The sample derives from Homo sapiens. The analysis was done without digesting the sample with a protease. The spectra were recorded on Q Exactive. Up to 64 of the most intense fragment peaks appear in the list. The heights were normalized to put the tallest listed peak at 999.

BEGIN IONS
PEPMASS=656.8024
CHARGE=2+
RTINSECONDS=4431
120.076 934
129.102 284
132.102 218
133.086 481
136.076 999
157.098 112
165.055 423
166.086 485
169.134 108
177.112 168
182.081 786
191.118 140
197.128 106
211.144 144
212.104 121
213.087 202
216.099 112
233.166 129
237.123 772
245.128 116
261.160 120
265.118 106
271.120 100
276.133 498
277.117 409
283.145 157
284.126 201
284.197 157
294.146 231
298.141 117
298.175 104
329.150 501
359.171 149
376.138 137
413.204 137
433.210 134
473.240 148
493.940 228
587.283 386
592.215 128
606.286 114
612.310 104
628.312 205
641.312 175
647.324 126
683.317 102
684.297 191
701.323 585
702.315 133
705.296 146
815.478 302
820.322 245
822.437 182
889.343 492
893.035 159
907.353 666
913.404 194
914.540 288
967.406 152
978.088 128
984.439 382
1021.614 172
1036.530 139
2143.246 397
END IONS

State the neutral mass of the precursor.
1311.590 Da, which is the difference m/z − 1.00728 multiplied by 2.

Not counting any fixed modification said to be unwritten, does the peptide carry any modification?
No.

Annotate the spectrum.
136.08 → imm Y
182.08 → y1+
701.32 → b6+
329.15 → y2+
587.28 → b5+
984.44 → b9+
284.13 → internal-PDA
913.40 → b8+
684.30 → b6-NH3+
967.41 → b9-NH3+
359.17 → b3+
473.24 → internal-PFLD
212.10 → b2+
683.32 → b6-H2O+

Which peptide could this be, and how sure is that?
NPFLDNPDAFY, 99%